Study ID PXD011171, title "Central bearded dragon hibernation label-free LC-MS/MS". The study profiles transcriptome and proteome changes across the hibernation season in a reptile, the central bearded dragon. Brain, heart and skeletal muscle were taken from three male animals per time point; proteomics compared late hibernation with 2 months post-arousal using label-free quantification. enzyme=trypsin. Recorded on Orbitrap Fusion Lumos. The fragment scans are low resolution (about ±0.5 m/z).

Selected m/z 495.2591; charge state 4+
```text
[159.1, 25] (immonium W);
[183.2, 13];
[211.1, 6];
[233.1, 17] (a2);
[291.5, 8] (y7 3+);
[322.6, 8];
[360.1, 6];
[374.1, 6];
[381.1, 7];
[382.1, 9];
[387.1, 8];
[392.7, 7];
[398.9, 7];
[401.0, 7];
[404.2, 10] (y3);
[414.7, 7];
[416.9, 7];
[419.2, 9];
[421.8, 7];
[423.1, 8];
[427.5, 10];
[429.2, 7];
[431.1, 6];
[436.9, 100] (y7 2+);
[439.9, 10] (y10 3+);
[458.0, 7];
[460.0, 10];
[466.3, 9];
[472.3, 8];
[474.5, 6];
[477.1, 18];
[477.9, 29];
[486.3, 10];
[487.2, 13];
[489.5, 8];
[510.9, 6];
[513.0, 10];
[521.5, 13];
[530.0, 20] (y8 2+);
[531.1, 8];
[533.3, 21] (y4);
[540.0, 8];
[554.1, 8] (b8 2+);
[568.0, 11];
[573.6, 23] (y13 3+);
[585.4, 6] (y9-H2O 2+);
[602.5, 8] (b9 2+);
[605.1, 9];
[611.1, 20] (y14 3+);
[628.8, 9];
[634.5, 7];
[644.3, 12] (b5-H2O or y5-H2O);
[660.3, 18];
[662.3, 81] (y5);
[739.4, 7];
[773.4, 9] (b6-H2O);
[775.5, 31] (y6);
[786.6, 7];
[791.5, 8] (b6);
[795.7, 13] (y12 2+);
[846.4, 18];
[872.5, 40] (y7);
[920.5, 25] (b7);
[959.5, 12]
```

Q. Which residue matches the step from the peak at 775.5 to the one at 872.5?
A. It works out to 97.0, which fits proline (P) (residue mass 97.1).

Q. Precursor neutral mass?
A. 1977.007 Da = 4 × (m/z − 1.00728).

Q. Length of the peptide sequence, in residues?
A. 15 amino acid residues.

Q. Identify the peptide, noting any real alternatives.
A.
* FLKLC(cam)EEWPIEETKR, 0.99